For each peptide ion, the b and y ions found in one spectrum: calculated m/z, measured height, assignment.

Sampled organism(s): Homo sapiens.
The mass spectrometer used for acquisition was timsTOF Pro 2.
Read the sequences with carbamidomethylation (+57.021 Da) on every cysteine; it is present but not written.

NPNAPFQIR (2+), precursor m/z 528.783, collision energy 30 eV
212.103 16 b2
288.203 17 y2
326.146 14 b3
397.183 16 b4
416.262 16 y3
563.330 14 y4
660.383 100 y5
731.420 36 y6
845.463 21 y7
942.516 15 y8

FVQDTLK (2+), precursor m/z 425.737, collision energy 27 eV
247.144 7 b2
260.197 14 y2
361.245 28 y3
375.203 4 b3
476.271 41 y4
490.230 10 b4
591.277 11 b5
604.330 100 y5
703.398 54 y6

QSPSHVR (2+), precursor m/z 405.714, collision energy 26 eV
216.098 32 b2
274.187 42 y2
313.151 35 b3
411.246 9 y3
498.278 46 y4
595.331 100 y5
636.310 37 b6
682.363 31 y6

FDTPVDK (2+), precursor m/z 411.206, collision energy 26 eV
262.140 39 y2
263.103 30 b2
361.208 33 y3
458.261 77 y4
559.309 66 y5
674.336 100 y6

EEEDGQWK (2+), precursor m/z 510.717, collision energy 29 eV
259.092 13 b2
333.192 81 y2
388.135 8 b3
461.251 11 y3
518.272 100 y4
633.299 44 y5
688.242 14 b6
762.342 77 y6
874.321 6 b7
891.384 12 y7

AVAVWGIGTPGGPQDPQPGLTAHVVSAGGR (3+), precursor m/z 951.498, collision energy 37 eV
341.218 22 b4
527.298 100 b5
546.299 59 y6
584.319 54 b6
611.339 42 y13++
697.403 42 b7
754.425 51 b8
781.408 97 y16++
855.472 95 b9
893.963 64 y18++
922.474 22 y19++
952.525 93 b10
999.511 41 y21++
1050.035 73 y22++
1078.546 71 y23++
1163.599 59 y25++

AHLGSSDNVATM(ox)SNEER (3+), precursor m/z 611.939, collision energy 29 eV
476.728 50 b10++
526.737 100 y9++
634.279 43 y5
781.315 69 y6
782.343 12 b8
881.411 14 b9
953.399 12 y8

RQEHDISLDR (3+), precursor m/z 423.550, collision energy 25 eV
276.138 38 b4++
285.167 14 b2
333.651 39 b5++
390.193 30 b6++
403.230 47 y3
414.210 47 b3
428.220 43 y7++
433.709 17 b7++
490.251 52 b8++
490.262 74 y4
547.765 24 b9++
551.268 15 b4
603.346 77 y5
666.295 79 b5
718.373 100 y6
855.432 5 y7
984.474 17 y8

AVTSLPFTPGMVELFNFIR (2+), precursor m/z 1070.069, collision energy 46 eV
472.277 100 b5
549.314 22 y4
809.467 74 y6
817.445 53 b8
938.509 47 y7

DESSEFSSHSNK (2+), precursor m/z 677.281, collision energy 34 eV
245.077 100 b2
261.156 45 y2
332.109 93 b3
348.188 20 y3
419.141 37 b4
485.247 22 y4
548.183 65 b5
572.279 46 y5
659.311 56 y6
806.379 51 y7
935.422 18 y8
1022.454 28 y9
1093.407 8 b10
1109.486 20 y10